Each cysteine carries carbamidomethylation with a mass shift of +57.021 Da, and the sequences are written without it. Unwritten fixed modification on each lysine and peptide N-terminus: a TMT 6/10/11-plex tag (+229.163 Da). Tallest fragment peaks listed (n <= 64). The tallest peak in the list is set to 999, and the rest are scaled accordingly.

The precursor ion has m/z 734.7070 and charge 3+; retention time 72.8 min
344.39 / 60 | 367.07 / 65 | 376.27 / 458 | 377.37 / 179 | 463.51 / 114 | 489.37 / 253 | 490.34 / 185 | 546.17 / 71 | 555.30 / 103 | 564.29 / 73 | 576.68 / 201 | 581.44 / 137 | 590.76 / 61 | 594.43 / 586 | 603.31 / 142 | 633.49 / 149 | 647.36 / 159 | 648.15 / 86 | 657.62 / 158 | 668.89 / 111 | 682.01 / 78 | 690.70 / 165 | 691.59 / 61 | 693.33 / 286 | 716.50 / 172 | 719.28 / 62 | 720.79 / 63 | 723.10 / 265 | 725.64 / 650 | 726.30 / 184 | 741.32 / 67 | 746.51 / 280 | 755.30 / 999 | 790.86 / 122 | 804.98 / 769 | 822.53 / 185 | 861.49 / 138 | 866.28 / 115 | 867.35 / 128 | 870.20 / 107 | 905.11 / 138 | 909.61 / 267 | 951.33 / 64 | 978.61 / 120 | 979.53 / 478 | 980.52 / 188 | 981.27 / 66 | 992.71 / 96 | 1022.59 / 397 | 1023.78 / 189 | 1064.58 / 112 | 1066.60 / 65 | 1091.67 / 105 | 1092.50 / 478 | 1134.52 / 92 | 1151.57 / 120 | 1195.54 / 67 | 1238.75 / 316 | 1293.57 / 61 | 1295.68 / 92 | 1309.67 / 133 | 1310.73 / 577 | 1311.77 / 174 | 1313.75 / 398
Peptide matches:
1. GREDESYNISEVMSK 0.99
Theoretical neutral mass: 2201.1040 Da | Backbone bonds with an ion: 8 of 14 | Protein's organism: Homo sapiens | Precursor neutral mass: 2201.099 Da | Stretches of unproven order: G1-D4, E5-Y7, M13-S14
Annotated peaks: 344.39 = b4++, 376.27 = y1, 555.30 = b3-NH3, 590.76 = b8++, 594.43 = y3, 647.36 = b9++, 682.01 = b10-H2O++, 693.33 = y4, 746.51 = b11-H2O++, 755.30 = b11++, 804.98 = b12++, 822.53 = y5, 861.49 = b13-H2O++, 905.11 = b14-H2O++, 909.61 = y6, 1022.59 = y7, 1023.78 = y7 isotope, 1066.60 = b7, 1293.57 = b9

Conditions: Derived from Homo sapiens. Conditions of this sample: fraction: 18. Protease: trypsin. The spectra come from Orbitrap Fusion Lumos, and fragmentation was by CID. Fragment tolerance: 0.5 m/z.